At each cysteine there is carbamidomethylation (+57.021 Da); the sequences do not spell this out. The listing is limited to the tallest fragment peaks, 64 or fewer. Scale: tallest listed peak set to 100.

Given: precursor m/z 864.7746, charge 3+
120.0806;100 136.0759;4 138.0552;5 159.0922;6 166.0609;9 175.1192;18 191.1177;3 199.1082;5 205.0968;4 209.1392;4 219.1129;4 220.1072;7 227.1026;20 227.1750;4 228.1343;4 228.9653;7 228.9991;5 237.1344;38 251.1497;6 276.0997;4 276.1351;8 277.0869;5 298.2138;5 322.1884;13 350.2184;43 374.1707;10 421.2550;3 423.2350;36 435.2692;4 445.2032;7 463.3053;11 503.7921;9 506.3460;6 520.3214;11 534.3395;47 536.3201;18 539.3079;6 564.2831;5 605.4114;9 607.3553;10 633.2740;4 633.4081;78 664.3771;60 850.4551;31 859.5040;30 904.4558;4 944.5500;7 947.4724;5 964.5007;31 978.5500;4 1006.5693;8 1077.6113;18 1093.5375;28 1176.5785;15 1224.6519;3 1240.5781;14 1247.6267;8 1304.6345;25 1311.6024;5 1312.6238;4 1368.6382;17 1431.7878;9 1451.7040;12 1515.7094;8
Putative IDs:
#1 VHLIAVPEFAFGAM[Oxidation]ENWGAITFR | secure
Precursor error: +1.0 ppm | Matched intensity: 89% | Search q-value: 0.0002 | Order not fixed by the main ion series: V1-H2, P7-E8
Fragment ions: 120.0806 immonium F; 633.4081 b6; 664.3771 y6; 534.3395 b5; 350.2184 b3; 237.1344 b2; 423.2350 y3; 850.4551 y7; 964.5007 y8; 859.5040 b8; 1093.5375 y9; 1304.6345 y12-CH4SO; 227.1026 int PE; 1077.6113 b10; 175.1192 y1; 536.3201 y4; 1368.6382 y12; 1176.5785 y10-CH4SO; 1240.5781 y10; 322.1884 y2; 1451.7040 y13-CH4SO; 463.3053 b4; 374.1707 int PEF; 607.3553 y5; 605.4114 a6; 503.7921 b9 2+; 276.1351 int AFG; 1515.7094 y13; 1006.5693 b9; 251.1497 int HL; 159.0922 immonium W; 506.3460 a5; 539.3079 b10 2+; 277.0869 int M[Oxidation]E; 199.1082 int PE-CO; 1311.6024 y11; 298.2138 int LIA; 947.4724 y8-NH3; 435.2692 int HLIA; 227.1750 int LI; 219.1129 int FA; 209.1392 a2; 205.0968 int FG; 276.0997 int GAM[Oxidation]; 421.2550 b8-H2O 2+; 191.1177 int FA-CO

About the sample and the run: Recorded for this sample: organism: Metallosphaera javensis and Candidatus Micrarchaeota ARM-1; material: whole cells; treatment: co-culture with symbiont ARM-1. Proteolysis: trypsin. Measured on Orbitrap Exploris 480 (HCD).